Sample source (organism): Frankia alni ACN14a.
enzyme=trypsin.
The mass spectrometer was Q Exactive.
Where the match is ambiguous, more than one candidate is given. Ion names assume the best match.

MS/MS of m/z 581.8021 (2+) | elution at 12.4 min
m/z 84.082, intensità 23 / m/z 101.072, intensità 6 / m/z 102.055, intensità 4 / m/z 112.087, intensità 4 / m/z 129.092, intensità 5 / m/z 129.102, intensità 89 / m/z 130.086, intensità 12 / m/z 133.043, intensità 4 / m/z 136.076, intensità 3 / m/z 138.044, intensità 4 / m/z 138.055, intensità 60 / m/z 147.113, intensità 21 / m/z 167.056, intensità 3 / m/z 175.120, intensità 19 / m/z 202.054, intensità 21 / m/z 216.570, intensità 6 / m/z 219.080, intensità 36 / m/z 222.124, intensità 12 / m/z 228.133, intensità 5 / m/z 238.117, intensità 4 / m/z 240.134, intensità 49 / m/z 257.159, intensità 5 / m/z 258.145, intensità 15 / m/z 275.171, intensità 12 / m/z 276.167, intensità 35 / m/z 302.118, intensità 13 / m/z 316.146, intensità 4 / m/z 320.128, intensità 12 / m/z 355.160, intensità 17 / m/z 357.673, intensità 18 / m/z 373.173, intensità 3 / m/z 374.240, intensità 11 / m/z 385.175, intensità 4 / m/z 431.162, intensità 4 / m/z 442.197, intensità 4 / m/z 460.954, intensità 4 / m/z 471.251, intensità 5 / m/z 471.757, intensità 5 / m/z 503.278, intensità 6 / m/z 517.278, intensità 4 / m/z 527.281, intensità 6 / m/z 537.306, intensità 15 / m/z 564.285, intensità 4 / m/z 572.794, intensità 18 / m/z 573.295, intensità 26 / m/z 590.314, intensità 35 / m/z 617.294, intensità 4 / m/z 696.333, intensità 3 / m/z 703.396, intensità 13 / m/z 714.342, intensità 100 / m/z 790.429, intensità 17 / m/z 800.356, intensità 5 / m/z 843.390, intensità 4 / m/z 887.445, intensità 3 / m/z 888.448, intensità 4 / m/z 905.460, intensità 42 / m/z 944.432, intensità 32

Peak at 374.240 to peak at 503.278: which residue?
The spacing of 129.038 matches glutamate (E), whose residue mass is 129.043.

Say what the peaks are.
147.113 is y(1), 275.171 is y(2), 374.240 is y(3), 503.278 is y(4), 590.314 is y(5), 703.396 is y(6), 790.429 is y(7), 905.460 is y(8), 517.278 is y(9) 2+, 258.145 is b(2), 373.173 is b(3), 573.295 is b(5), 129.102 is y(1)-H2O, 130.086 is y(1)-NH3, 257.159 is y(2)-H2O, 887.445 is y(8)-H2O, 240.134 is b(2)-H2O, 355.160 is b(3)-H2O, 442.197 is b(4)-H2O, 102.055 is a(1), 572.794 is prec-H2O 2+, 84.082 is Imm-K-NH3, 101.072 is Imm-Q, 888.448 is y(8)-H2O iso1

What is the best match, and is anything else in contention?
EKDSISEVQK (99%)

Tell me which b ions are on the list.
b2, b3 and b5.

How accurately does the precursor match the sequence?
Using the theoretical m/z of 581.8011, one obtains an error of +1.6 ppm.

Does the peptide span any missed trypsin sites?
Yes: after K2 (1 in all).

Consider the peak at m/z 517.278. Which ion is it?
Assignment for m/z 517.278: y(9) 2+, i.e. the last 9 residues (KDSISEVQK), charge 2+.